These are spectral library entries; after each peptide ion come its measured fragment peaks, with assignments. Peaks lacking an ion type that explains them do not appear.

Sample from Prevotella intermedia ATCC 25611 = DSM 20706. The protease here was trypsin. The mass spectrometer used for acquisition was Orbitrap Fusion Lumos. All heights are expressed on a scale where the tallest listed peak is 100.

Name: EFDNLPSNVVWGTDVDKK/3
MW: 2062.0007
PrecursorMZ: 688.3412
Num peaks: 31
120.08 12 Imm-F
129.10 7 y1-H2O
159.09 14 Imm-W
230.08 31 internal DN
249.12 34 a2
259.11 18 b2-H2O
275.21 21 y2
299.14 21 internal PSN
374.14 15 b3-H2O
390.24 8 y3
398.20 40 internal PSNV
460.18 12 internal WGTD
488.18 20 b4-H2O
489.30 11 y4
497.27 19 internal PSNVV
601.26 24 b5-H2O
619.27 10 b5
674.35 7 y12++
683.35 8 internal PSNVVW
705.38 8 y6
713.87 8 y13-H2O++
714.37 10 y13-NH3++
722.88 86 y13++
762.40 58 y7
779.42 12 y14++
930.47 9 y8-H2O
948.48 100 y8
1047.55 50 y9
1146.62 10 y10
1347.69 9 y12
1444.74 17 y13
P(correct): 0.99